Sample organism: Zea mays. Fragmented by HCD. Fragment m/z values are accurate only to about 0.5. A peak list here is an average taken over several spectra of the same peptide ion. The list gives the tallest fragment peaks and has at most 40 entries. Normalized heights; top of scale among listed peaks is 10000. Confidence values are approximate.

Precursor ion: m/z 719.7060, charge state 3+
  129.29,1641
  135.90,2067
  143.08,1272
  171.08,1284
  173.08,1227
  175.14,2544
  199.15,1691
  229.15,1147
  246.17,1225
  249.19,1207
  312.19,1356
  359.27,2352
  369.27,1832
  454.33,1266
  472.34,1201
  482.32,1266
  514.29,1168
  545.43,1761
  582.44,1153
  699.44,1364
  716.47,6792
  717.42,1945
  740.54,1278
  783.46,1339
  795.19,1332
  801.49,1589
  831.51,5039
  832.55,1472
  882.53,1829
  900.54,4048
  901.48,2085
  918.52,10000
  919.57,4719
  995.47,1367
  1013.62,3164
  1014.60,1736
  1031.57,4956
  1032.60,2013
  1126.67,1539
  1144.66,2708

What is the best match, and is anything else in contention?
1. ESLGIGDEVLLLSDGNGELAR (prob. 99%)

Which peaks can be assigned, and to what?
  175.14 y1
  199.15 b2-H2O
  229.15 y2-NH3
  246.17 y2
  312.19 b3-H2O
  359.27 y3 or a4
  369.27 b4-H2O
  472.34 a5
  482.32 b5-H2O
  545.43 y5
  699.44 y7-NH3
  716.47 y7
  717.42 y7 iso1
  783.46 b8-H2O
  801.49 b8
  831.51 y8
  832.55 y8 iso1
  882.53 b9-H2O
  900.54 b9
  918.52 y9
  919.57 y9 iso1
  1013.62 b10
  1031.57 y10
  1032.60 y10 iso1
  1126.67 b11
  1144.66 y11